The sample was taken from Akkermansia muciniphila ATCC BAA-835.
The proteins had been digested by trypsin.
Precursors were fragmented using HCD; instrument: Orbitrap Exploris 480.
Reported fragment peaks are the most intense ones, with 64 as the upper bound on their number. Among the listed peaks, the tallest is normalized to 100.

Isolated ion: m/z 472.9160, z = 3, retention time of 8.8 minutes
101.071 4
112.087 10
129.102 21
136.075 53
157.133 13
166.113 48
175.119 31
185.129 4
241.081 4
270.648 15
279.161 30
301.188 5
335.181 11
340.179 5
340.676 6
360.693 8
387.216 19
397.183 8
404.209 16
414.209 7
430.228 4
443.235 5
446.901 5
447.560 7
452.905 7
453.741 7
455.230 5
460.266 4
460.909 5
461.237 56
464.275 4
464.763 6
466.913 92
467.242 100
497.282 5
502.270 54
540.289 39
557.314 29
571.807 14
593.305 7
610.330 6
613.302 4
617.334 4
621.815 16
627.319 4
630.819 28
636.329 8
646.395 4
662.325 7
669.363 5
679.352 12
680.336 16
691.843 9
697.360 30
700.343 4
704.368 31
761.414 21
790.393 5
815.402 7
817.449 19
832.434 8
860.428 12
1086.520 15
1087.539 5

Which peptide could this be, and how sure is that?
#1 QERPVSYPERR, 99%

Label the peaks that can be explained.
175.119 = y1; 166.113 = y2^2; 460.266 = y3; 557.314 = y4; 279.161 = y4^2; 360.693 = y5^2; 404.209 = y6^2; 453.741 = y7^2; 502.270 = y8^2; 335.181 = y8^3; 387.216 = y9^3; 430.228 = y10^3; 414.209 = b3; 610.330 = b5; 697.360 = b6; 860.428 = b7; 1086.520 = b9; 621.815 = b10^2; 443.235 = y3-NH3; 540.289 = y4-NH3; 270.648 = y4-NH3^2; 571.807 = y9-NH3^2; 636.329 = y10-NH3^2; 241.081 = b2-NH3; 397.183 = b3-NH3; 593.305 = b5-NH3; 679.352 = b6-H2O; 680.336 = b6-NH3; 340.179 = b6-H2O^2; 613.302 = b10-NH3^2; 101.071 = a1; 669.363 = a6; 832.434 = a7; 466.913 = p-H2O^3; 467.242 = p-NH3^3; 112.087 = immonium R-NH3; 136.075 = immonium Y